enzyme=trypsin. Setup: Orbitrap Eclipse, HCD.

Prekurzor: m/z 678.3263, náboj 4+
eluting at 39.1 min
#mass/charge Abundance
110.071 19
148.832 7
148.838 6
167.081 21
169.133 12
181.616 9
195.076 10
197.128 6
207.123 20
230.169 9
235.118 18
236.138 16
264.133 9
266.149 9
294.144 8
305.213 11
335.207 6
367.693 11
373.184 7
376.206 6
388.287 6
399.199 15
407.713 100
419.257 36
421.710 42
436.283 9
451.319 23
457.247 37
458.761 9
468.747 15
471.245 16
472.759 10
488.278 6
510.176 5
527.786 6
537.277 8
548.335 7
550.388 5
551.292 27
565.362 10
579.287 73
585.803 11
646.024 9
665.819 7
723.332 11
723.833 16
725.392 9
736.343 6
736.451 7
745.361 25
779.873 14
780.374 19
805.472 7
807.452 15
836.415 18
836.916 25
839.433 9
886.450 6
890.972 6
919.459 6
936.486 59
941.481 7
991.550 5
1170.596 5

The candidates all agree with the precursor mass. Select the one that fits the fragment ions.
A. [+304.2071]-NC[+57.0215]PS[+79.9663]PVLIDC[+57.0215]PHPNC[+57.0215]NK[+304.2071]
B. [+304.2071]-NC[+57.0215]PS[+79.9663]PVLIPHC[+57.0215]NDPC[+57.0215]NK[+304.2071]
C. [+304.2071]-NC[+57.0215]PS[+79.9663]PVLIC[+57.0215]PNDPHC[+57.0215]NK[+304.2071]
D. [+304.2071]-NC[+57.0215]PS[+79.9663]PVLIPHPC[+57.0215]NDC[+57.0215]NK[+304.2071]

A, [+304.2071]-NC[+57.0215]PS[+79.9663]PVLIDC[+57.0215]PHPNC[+57.0215]NK[+304.2071].

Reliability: 0.99
Peak labels: {"110.071": "imm H", "169.133": "internal PV-CO", "197.128": "internal PV", "207.123": "internal PH-CO", "235.118": "internal PH", "305.213": "cleaved tag", "419.257": "b1", "451.319": "y1", "468.747": "y5^2+", "510.176": "internal DC[+57.0215]PH", "537.277": "y6^2+", "548.335": "y2-NH3", "551.292": "a2", "565.362": "y2", "579.287": "b2", "585.803": "y7^2+", "665.819": "y8^2+", "723.332": "y9^2+", "723.833": "y9^2+ isotope", "725.392": "y3", "745.361": "b4-H3PO4", "779.873": "y10^2+", "780.374": "y10^2+ isotope", "836.415": "y11^2+", "836.916": "y11^2+ isotope", "839.433": "y4", "919.459": "y5-NH3", "936.486": "y5", "941.481": "b6-H3PO4", "1170.596": "y7"}